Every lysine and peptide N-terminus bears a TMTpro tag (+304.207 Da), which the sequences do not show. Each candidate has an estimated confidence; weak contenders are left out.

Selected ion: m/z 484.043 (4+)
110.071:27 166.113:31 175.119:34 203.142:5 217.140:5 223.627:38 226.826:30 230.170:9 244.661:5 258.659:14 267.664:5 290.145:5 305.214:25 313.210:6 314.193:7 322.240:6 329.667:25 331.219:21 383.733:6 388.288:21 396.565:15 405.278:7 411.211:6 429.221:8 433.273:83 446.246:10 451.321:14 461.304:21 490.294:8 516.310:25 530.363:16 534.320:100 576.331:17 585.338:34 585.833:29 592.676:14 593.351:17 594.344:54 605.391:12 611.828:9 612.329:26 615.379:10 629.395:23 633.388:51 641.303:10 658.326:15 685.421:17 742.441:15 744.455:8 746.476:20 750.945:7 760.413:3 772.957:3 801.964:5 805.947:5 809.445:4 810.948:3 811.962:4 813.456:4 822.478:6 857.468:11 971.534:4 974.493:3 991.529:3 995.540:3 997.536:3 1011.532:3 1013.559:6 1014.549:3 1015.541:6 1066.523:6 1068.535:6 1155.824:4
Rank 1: QTVLPKPDDRR
Estimated probability: 0.99
Mods: only the fixed ones; Chemical formula: C72[13C]14H147N21[15N]4O24; Protein: ASP external chaperone domain-containing protein (Bd0375, Q6MQT5); Residues: 89-99; Taxon: Bdellovibrio bacteriovorus; Neutral mass: 1932.143 Da; Order taken from the database: P5-K6, P7-D8
Labelled peaks: 166.113 y2²⁺, 175.119 y1, 223.627 y3²⁺, 305.214 intact tag, 313.210 y2-H2O, 314.193 y2-NH3, 329.667 y5²⁺, 331.219 y2, 396.565 y7³⁺, 405.278 a1, 429.221 y3-NH3, 433.273 b1, 446.246 y3, 516.310 b2-H2O, 530.363 internal PK, 534.320 b2, 585.338 y7-H2O²⁺, 585.833 y7-NH3²⁺, 594.344 y7²⁺, 605.391 a3, 615.379 b3-H2O, 633.388 b3, 641.303 y5-NH3, 658.326 y5, 742.441 internal PKPD, 744.455 b8²⁺, 746.476 b4, 750.945 y10²⁺, 760.413 internal KPDD, 801.964 b9²⁺, 857.468 internal PKPDD

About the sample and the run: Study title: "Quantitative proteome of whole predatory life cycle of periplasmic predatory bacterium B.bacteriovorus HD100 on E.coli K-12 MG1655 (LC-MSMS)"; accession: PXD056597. Source organism: Bdellovibrio bacteriovorus HD100. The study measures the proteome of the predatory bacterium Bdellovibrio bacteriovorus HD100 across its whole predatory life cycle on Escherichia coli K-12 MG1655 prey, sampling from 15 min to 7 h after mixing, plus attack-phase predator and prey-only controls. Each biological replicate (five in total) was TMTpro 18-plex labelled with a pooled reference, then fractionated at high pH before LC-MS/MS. The sample: strain: HD100 and K-12 MG1655; material: cell pellet; genotype: wild type; medium: Ca/HEPES buffer. The proteins underwent trypsin digestion. The instrument used was Orbitrap Fusion Lumos.